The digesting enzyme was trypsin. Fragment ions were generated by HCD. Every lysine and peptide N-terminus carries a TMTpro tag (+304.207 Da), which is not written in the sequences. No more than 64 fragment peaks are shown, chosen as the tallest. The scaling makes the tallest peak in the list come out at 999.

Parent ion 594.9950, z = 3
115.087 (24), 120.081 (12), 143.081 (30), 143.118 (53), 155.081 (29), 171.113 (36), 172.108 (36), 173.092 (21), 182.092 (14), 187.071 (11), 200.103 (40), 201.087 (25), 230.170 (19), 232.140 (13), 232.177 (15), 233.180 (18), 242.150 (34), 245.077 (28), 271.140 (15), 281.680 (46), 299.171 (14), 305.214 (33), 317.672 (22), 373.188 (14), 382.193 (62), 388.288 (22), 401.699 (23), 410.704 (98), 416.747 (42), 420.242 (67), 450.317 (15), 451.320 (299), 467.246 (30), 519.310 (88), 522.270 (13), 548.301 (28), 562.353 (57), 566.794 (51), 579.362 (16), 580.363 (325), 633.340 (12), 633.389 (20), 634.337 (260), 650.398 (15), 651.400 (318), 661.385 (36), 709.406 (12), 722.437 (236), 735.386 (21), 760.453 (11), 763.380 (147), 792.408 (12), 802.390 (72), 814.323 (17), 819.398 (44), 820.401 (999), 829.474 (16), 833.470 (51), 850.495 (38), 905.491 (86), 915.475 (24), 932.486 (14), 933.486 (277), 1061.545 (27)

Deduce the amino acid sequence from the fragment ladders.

The precursor ion (m/z 594.9950, charge 3+) has a neutral mass of 1781.963 Da.

y series, reading in from the C-terminus, initial value water plus a proton (19.018):
y1 451.320: +432.302 = K(+304.21)
y2 580.363: +129.043 = E
y3 651.400: +71.037 = A
y4 722.437: +71.037 = A
y5 850.495: +128.058 = Q
What remains between the final y ion and the whole peptide (MH+)? 932.48 = a stretch that the mass alone does not identify

b series read N-terminus first; origin at a proton (1.007):
b1 420.242: +419.235 = D with the terminal +304.21
b2 519.310: +99.068 = V
b3 634.337: +115.027 = D
b4 763.380: +129.043 = E
b5 820.401: +57.021 = G
b6 933.486: +113.085 = L/I
b7 1061.545: +128.059 = Q

Match = DVDEGLQAAEK, mass (calc.) = 1781.966 Da. These steps cannot tell L from I.

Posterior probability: 0.99
Peak assignments: 451.320 y1 | 580.363 y2 | 651.400 y3 | 722.437 y4 | 850.495 y5 | 420.242 b1 | 519.310 b2 | 634.337 b3 | 763.380 b4 | 820.401 b5 | 933.486 b6 | 1061.545 b7 | 562.353 y2-H2O | 281.680 y2-H2O 2+ | 633.389 y3-H2O | 833.470 y5-NH3 | 416.747 y5-H2O 2+ | 802.390 b5-H2O | 915.475 b6-H2O | 735.386 a4 | 792.408 a5 | 905.491 a6 | 115.087 internal-AA-CO | 143.081 internal-AA | 143.118 internal-GL-CO | 171.113 internal-GL | 172.108 internal-QA-CO | 173.092 internal-AE-CO | 187.071 internal-EG | 200.103 internal-QA | 201.087 internal-AE | 242.150 internal-LQ | 245.077 internal-DE | 271.140 internal-QAA | 299.171 internal-GLQ | 305.214 whole tag